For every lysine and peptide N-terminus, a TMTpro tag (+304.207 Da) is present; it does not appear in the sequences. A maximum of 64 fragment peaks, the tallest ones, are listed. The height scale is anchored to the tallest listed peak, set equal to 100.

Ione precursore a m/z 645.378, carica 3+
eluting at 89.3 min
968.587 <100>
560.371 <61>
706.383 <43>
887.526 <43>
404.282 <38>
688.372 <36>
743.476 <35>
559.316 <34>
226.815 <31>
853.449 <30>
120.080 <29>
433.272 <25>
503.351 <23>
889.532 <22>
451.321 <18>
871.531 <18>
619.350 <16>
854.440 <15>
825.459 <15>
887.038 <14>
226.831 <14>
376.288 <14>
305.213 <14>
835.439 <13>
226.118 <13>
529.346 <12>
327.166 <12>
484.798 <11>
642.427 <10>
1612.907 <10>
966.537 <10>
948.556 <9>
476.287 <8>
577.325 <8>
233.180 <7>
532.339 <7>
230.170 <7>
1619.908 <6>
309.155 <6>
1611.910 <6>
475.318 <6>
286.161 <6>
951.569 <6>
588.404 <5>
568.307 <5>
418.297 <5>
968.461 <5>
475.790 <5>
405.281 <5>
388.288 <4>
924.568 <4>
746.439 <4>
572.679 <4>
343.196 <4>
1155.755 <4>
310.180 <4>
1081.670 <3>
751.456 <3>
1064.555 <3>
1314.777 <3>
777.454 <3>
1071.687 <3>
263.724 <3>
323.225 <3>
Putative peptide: QWSFLPQTIQIIR, 99%
Modified residues: only the fixed ones
Formula: C85[13C]7H145N21[15N]2O22
Calculated monoisotopic mass: 1933.1110 Da
Explained intensity: 51%
Backbone bonds with an ion: 9 of 12
Organism: Bdellovibrio bacteriovorus
Precursor neutral mass: 1933.112 Da
Stretches of unproven order: Q10-R13
Assignments:
- 529.346: y4
- 642.427: y5
- 743.476: y6
- 871.531: y7
- 968.587: y8
- 484.798: y8(2+)
- 1081.670: y9
- 433.272: b1
- 619.350: b2
- 706.383: b3
- 853.449: b4
- 966.537: b5
- 475.790: y8-H2O(2+)
- 476.287: y8-NH3(2+)
- 532.339: y9-H2O(2+)
- 688.372: b3-H2O
- 835.439: b4-H2O
- 405.281: a1
- 825.459: a4
- 226.118: int PQ
- 309.155: int PQT-H2O
- 327.166: int PQT
- 343.196: int QTI
- 568.307: int PQTIQ
- 120.080: immonium F
- 305.213: tag ion

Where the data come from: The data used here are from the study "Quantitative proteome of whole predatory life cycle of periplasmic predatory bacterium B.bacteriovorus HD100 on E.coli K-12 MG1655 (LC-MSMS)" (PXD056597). Species sampled: Bdellovibrio bacteriovorus HD100. Recorded for this sample: strain: HD100 and K-12 MG1655; material: cell pellet; genotype: wild type; medium: Ca/HEPES buffer. Enzyme: trypsin. Mass spectrometer: Orbitrap Fusion Lumos.